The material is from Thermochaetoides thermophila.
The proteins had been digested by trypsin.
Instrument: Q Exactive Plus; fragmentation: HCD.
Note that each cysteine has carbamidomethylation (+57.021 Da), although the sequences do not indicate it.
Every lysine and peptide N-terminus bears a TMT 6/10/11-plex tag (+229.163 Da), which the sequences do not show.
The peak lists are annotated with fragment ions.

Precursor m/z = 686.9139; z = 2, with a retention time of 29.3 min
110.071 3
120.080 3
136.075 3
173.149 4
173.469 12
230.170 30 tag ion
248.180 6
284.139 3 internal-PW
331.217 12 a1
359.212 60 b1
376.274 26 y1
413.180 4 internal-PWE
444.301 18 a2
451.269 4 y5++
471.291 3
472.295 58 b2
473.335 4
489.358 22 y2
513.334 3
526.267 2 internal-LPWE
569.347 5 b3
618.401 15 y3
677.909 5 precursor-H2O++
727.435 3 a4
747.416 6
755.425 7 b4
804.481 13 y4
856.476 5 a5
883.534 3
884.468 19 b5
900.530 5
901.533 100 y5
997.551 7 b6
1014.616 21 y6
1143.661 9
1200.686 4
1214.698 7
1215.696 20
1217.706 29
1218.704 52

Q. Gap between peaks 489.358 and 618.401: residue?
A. A gap of 129.043 fits glutamate (E), residue mass 129.043.

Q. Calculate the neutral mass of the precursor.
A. 1371.813 Da, which is the difference m/z − 1.00728 multiplied by 2.

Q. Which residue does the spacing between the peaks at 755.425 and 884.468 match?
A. They sit 129.043 apart, and that matches glutamate (E) (residue mass 129.043).

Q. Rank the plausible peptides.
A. ELPWELK (confidence 99%)

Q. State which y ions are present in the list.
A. y1, y2, y3, y4, y5 and y6.

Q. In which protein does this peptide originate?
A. Putative molybdenum ion binding protein (CTHT_0033010, G0S5H8, Chaetomium thermophilum), residues 267 to 273.